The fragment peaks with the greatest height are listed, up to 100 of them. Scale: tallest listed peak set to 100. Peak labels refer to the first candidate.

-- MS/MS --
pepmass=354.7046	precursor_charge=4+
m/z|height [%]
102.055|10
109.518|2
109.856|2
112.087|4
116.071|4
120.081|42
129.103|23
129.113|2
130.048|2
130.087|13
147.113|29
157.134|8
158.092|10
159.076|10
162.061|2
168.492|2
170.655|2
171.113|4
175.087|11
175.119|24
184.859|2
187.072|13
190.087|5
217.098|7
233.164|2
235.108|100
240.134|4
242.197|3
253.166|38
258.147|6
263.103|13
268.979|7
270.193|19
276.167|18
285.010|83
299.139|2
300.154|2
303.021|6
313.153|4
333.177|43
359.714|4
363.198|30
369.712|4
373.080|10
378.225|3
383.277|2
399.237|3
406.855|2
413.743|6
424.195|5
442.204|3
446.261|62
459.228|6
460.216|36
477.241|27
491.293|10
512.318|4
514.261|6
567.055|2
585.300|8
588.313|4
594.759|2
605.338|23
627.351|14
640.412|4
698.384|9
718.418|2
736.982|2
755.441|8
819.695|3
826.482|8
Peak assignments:
- 460.216: y4-NH3
- 363.198: y3
- 477.241: y4
- 175.119: y1
- 276.167: y2
- 102.055: imm E
- 158.092: y1-NH3
- 826.482: b7
- 755.441: b6
- 413.743: b7^2
- 514.261: int RIED
- 459.228: y4-H2O
- 369.712: b6-NH3^2
- 512.318: int LRIE
- 640.412: b5
- 112.087: imm R-NH3
- 378.225: b6^2
- 399.237: int RIE
- 383.277: int LRI
- 129.113: imm R
- 300.154: int DAL
Peptide call: KLRIEDALNSTR (0.99)
Mods: none | Elemental formula: C59H106N20O20 | Calculated mass: 1414.7892 Da | Error: +0.0 ppm | Explained intensity: 24% | Bonds covered: 7 of 11 | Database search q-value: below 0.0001 | Source protein: Chaperonin GroEL (groEL, P28598) | Taxon: Bacillus subtilis | Residues the ladder does not order: K1-E5

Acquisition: The material is from Bacillus subtilis subsp. subtilis str. 168. Conditions of this sample: strain: 168. Cleavage enzyme: trypsin. The peptides were measured on Q Exactive.